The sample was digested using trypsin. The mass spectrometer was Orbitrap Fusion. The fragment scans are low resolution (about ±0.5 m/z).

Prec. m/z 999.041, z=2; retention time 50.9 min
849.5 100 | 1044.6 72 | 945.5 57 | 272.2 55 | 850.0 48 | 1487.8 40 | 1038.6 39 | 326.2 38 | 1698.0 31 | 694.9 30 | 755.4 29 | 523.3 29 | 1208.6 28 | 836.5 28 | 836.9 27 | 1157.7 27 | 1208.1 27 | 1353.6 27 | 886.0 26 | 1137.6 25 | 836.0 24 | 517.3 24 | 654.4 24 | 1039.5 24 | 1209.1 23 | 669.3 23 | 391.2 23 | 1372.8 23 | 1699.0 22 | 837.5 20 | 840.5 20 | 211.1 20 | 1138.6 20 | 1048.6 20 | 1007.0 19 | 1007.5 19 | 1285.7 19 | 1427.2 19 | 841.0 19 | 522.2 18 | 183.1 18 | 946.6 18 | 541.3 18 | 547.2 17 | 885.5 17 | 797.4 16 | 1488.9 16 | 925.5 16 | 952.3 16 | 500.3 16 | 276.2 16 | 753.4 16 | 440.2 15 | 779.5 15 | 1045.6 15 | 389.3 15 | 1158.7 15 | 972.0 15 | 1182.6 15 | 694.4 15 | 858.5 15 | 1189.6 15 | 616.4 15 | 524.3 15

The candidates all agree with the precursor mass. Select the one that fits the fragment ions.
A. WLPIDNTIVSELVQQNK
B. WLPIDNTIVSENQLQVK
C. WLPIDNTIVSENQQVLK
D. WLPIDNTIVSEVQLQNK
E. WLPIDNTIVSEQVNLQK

Answer: A, WLPIDNTIVSELVQQNK. Number of matched b and y ions: 12 for A, 9 for B, 9 for C, 10 for D and 9 for E.

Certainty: 0.99
Annotated peaks:
y_3	389.3
y_4	517.3
y_5	616.4
y_7	858.5
y_8	945.5
y_9	1044.6
y_10	1157.7
y_12	1372.8
y_13	1487.8
y_15	1698.0
y_15^2+	849.5
y_4-NH3	500.3
a_2	272.2
b_7 or y_7-H2O	840.5
y_8 M+1	946.6
y_9 M+1	1045.6
y_10 M+1	1158.7
y_13 M+1	1488.9
y_15 M+1	1699.0